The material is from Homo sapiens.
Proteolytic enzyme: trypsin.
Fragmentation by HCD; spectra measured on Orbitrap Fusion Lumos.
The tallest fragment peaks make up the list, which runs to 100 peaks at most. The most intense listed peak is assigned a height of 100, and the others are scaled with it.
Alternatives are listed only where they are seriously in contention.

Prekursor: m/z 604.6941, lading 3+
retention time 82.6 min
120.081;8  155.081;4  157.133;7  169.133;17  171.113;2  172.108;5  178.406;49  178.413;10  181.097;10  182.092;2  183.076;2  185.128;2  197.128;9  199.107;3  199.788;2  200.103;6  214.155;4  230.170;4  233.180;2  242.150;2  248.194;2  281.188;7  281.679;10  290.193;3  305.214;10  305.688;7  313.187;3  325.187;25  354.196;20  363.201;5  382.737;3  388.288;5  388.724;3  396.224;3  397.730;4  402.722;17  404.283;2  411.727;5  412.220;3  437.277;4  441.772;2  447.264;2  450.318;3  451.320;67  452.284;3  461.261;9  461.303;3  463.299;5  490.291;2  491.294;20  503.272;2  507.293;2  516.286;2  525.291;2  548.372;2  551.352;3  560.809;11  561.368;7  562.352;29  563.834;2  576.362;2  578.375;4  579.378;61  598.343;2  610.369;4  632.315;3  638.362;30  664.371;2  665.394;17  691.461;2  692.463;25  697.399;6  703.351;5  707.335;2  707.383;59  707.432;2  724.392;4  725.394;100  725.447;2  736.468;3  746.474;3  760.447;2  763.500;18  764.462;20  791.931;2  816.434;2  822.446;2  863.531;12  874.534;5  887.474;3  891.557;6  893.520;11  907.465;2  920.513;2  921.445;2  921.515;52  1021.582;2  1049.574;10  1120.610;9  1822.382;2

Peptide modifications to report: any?
Yes. Modification list: a TMTpro tag on the N-terminus and a TMTpro tag on K10.

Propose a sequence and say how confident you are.
[+304.2071]-WFSPVQALQK[+304.2071] (99%)

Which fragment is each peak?
120.08: imm(F)
157.13: int. AL-CO
169.13: int. PV-CO
172.11: int. QA-CO
185.13: int. AL
197.13: int. PV
200.10: int. QA
214.16: int. LQ-CO
242.15: int. LQ
281.68: y2-NH3^2
290.19: y2^2
305.21: cleaved tag
313.19: int. QAL
325.19: int. PVQ
396.22: int. PVQA
412.22: int. SPVQ
451.32: y1
463.30: a1
491.29: b1
561.37: y2-H2O
562.35: y2-NH3
579.38: y2
610.37: a2
638.36: b2
692.46: y3
697.40: a3
707.38: b3-H2O
725.39: b3
746.47: y4-NH3
763.50: y4
822.45: b4
874.53: y5-NH3
891.56: y5
893.52: a5
921.52: b5
1021.58: a6
1049.57: b6
1120.61: b7

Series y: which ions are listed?
y1, y2, y3, y4 and y5.